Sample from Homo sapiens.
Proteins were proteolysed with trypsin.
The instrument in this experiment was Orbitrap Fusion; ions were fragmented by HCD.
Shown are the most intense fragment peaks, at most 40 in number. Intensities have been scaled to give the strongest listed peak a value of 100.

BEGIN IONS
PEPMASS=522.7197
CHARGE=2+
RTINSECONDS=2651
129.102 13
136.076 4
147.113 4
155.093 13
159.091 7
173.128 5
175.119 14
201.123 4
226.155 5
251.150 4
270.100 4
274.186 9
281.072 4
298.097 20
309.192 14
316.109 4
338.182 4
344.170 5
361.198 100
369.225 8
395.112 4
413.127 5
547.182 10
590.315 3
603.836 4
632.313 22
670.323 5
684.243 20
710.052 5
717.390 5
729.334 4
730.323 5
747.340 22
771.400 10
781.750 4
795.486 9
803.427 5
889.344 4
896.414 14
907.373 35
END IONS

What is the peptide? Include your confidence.
HC[+57.0215]N[+0.9840]GVDWR
Confidence: 99%

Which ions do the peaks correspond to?
immonium W (159.091), y1 (175.119), a2 (270.100), b2 (298.097), y2-NH3 (344.170), y2 (361.198), b3-H2O (395.112), b3 (413.127), y5 (632.313), b6 (684.243), y6-H2O (729.334), y6-NH3 (730.323), y6 (747.340), y7 (907.373)

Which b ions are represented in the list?
b2, b3 and b6.

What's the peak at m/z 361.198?
The annotation at m/z 361.198 is y2, which stands for the last 2 residues (WR), charge 1+.